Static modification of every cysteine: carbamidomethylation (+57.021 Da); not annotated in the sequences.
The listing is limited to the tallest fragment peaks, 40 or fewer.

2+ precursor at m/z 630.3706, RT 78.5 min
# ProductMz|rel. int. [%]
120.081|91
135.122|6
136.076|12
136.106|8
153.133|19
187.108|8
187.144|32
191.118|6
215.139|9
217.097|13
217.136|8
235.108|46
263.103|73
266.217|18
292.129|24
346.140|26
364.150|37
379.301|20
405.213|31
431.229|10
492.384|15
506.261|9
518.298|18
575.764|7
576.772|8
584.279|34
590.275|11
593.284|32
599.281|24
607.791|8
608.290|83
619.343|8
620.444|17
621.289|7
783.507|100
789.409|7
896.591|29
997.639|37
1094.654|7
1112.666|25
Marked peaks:
mz,ion
153.133,y1 +K(+6)
266.217,y2 +L
379.301,y3 +L
492.384,y4 +I
620.444,y5 +Q
783.507,y6 +Y
896.591,y7 +I
997.639,y8 +T
1112.666,y9 +D
263.103,b2 +FD
364.150,b3 +T
135.122,y1-H2O
136.106,y1-NH3
1094.654,y9-H2O
346.140,b3-H2O
235.108,a2
187.144,int. TI-CO
215.139,int. TI
292.129,int. YQ
405.213,int. IYQ
506.261,int. TIYQ
518.298,int. IYQI
120.081,imm F
136.076,imm Y
Top candidate: FDTIYQILLK(+6), confident
Chemical formula: C55[13C]6H96N12O16 | Theoretical neutral mass: 1258.7269 Da | Precursor error: -0.2 ppm | Observed mass: 1258.727 Da

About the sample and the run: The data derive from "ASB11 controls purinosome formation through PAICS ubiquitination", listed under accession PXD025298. The sample is from Homo sapiens. The sample: material: kidney cells; treatment: proteasome inhibitor MG132; dose: 1 mM; time: 16 hours; medium: SILAC DMEM with 10% dialyzed fetal bovine serum; extract: K-ε-GG ubiquitin remnant peptide enrichment; method: SILAC (heavy Arg10/Lys6 vs light), Orbitrap Elite; silac mix: ASB11 overexpression (heavy) vs empty vector (light). The digesting enzyme was trypsin. For these spectra the fragmentation method was HCD.